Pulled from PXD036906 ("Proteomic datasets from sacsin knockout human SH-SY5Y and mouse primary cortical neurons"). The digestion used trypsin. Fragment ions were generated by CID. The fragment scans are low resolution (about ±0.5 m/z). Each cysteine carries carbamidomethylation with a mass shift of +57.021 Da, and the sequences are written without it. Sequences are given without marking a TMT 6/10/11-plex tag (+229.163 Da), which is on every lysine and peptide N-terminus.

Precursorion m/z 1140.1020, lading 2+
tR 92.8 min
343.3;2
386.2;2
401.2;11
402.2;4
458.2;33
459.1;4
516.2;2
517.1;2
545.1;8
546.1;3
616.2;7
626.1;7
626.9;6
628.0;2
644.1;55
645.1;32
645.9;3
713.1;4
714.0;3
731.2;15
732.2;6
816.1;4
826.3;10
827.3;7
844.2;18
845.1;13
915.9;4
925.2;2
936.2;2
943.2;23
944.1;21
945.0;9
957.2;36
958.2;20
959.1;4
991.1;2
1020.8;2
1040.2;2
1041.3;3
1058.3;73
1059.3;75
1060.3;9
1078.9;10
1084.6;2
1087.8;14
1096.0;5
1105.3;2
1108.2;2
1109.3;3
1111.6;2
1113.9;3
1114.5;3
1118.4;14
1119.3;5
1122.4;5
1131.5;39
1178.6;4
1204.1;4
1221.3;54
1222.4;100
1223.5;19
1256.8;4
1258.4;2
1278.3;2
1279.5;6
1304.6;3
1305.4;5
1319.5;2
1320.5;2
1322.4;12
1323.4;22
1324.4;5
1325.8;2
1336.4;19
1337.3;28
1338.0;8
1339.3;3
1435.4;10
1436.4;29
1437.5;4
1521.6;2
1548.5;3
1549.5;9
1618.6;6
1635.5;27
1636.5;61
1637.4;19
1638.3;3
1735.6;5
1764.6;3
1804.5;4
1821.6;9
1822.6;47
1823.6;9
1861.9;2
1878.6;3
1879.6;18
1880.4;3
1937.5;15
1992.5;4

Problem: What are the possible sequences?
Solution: IDSVSLVDYTPTDQDLLR (high, 99%)

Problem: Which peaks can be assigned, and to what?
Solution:
401.2,y3
402.2,y3 isotope
458.2,b2
459.1,b2 isotope
516.2,y4
545.1,b3
546.1,b3 isotope
616.2,a4
644.1,y5 or b4
713.1,b5-H2O
731.2,b5
732.2,b5 isotope
826.3,b6-H2O
827.3,b6-H2O isotope
844.2,b6
845.1,b6 isotope
943.2,b7
957.2,y8
958.2,y8 isotope
1058.3,y9 or b8
1221.3,y10
1322.4,b10
1336.4,y11
1435.4,y12
1548.5,y13
1635.5,y14 or b13
1804.5,y16-NH3
1821.6,y16
1878.6,b15

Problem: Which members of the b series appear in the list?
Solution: b2, b3, b5, b6, b7, b10 and b15.

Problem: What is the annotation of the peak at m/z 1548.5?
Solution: Ion: y13. m/z: 1548.5. Corresponds to the last 13 residues (LVDYTPTDQDLLR), charge 1+.